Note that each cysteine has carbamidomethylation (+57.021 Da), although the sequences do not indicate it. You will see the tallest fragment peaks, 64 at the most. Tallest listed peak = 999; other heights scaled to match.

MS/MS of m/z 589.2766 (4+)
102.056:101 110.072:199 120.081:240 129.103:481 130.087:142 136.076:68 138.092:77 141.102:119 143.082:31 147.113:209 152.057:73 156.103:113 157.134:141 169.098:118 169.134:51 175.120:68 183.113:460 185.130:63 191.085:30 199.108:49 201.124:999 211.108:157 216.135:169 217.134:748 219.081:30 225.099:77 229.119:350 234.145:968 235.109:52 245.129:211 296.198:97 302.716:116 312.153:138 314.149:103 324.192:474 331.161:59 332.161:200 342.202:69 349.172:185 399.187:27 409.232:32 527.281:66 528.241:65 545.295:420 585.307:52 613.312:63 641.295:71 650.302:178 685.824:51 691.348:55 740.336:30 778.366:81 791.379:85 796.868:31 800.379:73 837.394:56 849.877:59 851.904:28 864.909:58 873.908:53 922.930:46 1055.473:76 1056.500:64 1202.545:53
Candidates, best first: no reliable match
Precursor neutral mass: 2353.077 Da

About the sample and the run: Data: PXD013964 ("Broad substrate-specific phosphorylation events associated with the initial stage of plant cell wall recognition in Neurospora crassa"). The origin of the sample is Neurospora crassa. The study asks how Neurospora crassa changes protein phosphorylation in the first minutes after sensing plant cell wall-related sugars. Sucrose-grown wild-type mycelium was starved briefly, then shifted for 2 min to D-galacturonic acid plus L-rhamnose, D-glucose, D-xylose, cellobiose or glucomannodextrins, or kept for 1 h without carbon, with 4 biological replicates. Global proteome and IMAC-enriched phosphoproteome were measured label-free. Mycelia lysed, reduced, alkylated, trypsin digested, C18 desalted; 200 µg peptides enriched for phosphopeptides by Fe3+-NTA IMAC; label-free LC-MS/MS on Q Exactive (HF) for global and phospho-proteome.